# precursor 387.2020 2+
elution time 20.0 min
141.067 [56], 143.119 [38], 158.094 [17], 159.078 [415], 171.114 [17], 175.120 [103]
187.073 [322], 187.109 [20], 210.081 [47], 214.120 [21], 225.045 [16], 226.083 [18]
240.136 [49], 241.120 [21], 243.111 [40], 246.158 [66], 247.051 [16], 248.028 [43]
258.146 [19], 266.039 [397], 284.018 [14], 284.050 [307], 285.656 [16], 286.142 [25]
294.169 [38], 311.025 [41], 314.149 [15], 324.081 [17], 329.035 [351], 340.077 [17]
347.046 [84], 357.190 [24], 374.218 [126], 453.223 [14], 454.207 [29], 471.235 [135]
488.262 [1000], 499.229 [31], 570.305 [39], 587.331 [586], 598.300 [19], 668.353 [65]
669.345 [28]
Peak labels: 175.120 is y1+ | 246.158 is y2+ | 374.218 is y3+ | 488.262 is y4+ | 587.331 is y5+ | 294.169 is y5++ | 187.073 is b2+ | 286.142 is b3+ | 158.094 is y1-NH3+ | 357.190 is y3-NH3+ | 471.235 is y4-NH3+ | 570.305 is y5-NH3+ | 285.656 is y5-NH3++ | 159.078 is a2+ | 258.146 is a3+ | 143.119 is int AV-CO | 171.114 is int AV | 214.120 is int VN | 243.111 is int NQ | 314.149 is int NQA
Assignment: DAVNQAR
Reliability: 0.99
Modifications: none; Molecular formula: C30H52N12O12; Calculated mass: 772.3828 Da; Mass error: +8.6 ppm; Explained intensity: 64%; Bonds covered: 5 of 6; From protein: Modulator of apoptosis 1 (MOAP1, Q96BY2); Residues: 288-294; Order not fixed by the main ion series: D1-A2

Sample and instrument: organism=Homo sapiens. The sample was digested using trypsin. Fragment ions were generated by HCD.